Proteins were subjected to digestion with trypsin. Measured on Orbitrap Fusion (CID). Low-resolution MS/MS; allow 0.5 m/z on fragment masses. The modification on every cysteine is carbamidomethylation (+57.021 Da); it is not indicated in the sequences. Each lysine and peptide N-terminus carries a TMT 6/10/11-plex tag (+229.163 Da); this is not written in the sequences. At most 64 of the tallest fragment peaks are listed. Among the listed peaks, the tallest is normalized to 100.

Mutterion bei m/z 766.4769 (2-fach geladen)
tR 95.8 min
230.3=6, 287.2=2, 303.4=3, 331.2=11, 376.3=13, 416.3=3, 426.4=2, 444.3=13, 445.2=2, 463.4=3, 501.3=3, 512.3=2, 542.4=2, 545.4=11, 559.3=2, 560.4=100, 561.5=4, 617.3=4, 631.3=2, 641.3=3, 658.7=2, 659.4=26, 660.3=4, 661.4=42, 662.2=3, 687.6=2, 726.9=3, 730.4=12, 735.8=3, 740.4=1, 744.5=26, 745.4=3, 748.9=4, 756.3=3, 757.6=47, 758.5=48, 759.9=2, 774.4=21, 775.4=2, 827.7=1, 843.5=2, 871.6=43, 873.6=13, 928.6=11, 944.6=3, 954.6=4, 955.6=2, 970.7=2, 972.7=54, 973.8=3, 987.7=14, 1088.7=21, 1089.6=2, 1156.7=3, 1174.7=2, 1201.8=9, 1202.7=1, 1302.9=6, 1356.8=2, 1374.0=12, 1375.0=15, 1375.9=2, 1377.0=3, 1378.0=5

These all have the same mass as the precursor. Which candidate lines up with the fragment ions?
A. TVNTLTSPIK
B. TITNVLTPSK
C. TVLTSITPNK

Best fit: B
Matched b and y ions per candidate: 7 for A, 17 for B and 5 for C.

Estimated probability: 99%
Peaks accounted for:
ion	m/z
y1	376.3
y2	463.4
y3	560.4
y4	661.4
y5	774.4
y6	873.6
y7	987.7
y8	1088.7
y9	1201.8
b1	331.2
b2	444.3
b3	545.4
b4	659.4
b5	758.5
b6	871.6
b7	972.7
b9	1156.7
y3-H2O	542.4
b2-H2O	426.4
b4-H2O	641.3
b7-H2O	954.6
a1	303.4
a2	416.3
a5	730.4
a7	944.6
parent-H2O++	757.6
b2 isotope	445.2
y3 isotope	561.5
b4 isotope	660.3
y4 isotope	662.2
y5 isotope	775.4
b7 isotope	973.8
y8 isotope	1089.6
y9 isotope	1202.7